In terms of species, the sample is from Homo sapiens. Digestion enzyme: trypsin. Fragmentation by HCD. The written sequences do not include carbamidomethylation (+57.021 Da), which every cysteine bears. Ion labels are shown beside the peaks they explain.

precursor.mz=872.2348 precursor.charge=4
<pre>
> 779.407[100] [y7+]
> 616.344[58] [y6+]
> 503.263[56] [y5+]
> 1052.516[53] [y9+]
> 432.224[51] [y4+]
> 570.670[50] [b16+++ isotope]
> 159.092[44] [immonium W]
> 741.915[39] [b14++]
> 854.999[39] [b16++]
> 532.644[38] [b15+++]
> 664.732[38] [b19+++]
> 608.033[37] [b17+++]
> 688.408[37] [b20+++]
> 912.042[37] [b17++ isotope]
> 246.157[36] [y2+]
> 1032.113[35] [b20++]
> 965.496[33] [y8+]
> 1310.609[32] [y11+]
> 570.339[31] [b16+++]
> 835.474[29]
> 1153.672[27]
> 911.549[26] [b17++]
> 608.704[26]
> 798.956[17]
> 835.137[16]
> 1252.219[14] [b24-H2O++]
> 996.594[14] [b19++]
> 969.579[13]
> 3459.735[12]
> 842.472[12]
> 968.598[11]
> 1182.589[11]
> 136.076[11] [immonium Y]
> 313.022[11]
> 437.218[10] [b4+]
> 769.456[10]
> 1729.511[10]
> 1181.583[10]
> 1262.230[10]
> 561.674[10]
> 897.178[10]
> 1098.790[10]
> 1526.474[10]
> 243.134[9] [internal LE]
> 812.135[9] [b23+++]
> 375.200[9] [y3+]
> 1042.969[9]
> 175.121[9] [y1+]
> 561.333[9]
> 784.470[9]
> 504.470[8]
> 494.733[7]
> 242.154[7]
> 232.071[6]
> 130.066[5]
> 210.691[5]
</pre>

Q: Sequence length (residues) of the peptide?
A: The peptide is 32 residues long.

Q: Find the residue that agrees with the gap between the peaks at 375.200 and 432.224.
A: Observed difference: 57.024. Matching residue: glycine (G). Residue mass: 57.021.

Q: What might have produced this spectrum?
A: ALDHITTLLRPGGHLLLIGALEESWYLAGEAR (confident, 99%)